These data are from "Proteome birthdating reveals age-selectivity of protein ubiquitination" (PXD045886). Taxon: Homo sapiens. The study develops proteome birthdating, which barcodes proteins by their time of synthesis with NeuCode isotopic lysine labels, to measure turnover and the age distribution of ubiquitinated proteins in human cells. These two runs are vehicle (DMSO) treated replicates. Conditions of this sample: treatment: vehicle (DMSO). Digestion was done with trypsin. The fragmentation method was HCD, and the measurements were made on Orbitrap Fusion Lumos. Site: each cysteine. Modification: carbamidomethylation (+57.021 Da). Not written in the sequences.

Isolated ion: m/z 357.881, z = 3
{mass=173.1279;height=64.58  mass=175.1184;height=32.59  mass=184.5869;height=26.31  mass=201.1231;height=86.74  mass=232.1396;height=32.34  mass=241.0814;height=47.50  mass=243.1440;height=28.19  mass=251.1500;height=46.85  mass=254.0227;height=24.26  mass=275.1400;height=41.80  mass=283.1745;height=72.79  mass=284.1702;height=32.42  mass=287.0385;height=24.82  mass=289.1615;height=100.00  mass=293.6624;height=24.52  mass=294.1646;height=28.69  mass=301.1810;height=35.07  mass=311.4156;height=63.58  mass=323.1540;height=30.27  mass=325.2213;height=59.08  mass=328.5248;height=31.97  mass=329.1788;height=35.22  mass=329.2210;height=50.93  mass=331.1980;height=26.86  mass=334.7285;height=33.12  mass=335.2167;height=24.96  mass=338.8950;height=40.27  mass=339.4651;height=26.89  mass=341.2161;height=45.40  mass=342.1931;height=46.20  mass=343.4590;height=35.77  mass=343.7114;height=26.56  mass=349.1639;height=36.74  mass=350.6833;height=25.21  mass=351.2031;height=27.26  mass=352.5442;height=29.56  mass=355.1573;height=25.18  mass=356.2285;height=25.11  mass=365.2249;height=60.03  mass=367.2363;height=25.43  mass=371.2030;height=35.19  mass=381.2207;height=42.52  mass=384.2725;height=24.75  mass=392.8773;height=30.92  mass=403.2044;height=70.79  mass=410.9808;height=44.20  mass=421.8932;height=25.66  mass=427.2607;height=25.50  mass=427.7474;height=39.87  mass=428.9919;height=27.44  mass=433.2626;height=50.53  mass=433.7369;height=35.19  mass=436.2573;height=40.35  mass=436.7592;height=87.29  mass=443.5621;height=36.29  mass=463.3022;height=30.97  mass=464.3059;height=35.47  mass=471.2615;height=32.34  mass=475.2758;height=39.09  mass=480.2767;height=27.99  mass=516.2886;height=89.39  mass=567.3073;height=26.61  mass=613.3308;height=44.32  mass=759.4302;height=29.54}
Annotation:
y1	175.1184
y2	232.1396
y3	289.1615
y4	403.2044
y5	516.2886
y7^2	436.2573
b2	201.1231
b5^2	335.2167
y6-17^2	371.2030
y7-17^2	427.7474
y8-17^2	471.2615
a2	173.1279
Best hit: LSLK[+114.0429]LNGGR
Est. probability: 99%
Modified residues: a diglycine remnant of ubiquitin on K4
Monoisotopic mass: 1070.6196 Da
Backbone bonds with an ion: 6 of 8
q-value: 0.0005
Measured neutral mass: 1070.621 Da
Residues whose order the peaks leave open: L1-S2, L3-K4